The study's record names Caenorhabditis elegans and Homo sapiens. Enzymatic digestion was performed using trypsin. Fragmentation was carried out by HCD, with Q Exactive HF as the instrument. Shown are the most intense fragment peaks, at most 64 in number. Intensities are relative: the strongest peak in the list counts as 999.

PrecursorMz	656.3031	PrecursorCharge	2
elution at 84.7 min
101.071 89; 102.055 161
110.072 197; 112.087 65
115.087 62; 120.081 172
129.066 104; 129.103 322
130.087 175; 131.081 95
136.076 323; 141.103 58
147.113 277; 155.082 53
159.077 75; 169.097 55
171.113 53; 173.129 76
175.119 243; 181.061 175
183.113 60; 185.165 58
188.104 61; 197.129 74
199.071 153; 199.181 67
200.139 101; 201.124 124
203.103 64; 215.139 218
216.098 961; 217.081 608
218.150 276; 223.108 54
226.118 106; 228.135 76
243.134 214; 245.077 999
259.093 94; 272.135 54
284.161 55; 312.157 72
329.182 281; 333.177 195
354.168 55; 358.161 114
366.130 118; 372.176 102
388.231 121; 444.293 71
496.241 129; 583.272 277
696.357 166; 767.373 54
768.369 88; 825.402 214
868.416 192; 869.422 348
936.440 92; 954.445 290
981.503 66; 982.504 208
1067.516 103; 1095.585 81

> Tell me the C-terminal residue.
The residue is lysine (K).

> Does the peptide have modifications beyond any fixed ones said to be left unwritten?
Negative.

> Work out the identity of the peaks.
147.113 y1, 218.150 y2, 333.177 y3, 496.241 y4, 583.272 y5, 696.357 y6, 825.402 y7, 954.445 y8, 1067.516 y9, 245.077 b2, 358.161 b3, 129.103 y1-H2O, 130.087 y1-NH3, 200.139 y2-H2O, 201.124 y2-NH3, 936.440 y8-H2O, 217.081 a2, 215.139 internal EI-CO, 243.134 internal EI, 259.093 internal EE, 354.168 internal EIE-H2O, 366.130 internal SYD, 372.176 internal EIE, 102.055 imm. E, 136.076 imm. Y

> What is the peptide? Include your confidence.
DEIEELSYDAK
Conf.: 0.99
Likely interfering peptide: TNLITTYDVNR, charge 2, m/z 655.34; its peaks: 175.119 y1, 216.098 b2, 329.182 b3, 388.231 y3, 767.373 y6, 868.416 y7, 981.503 y8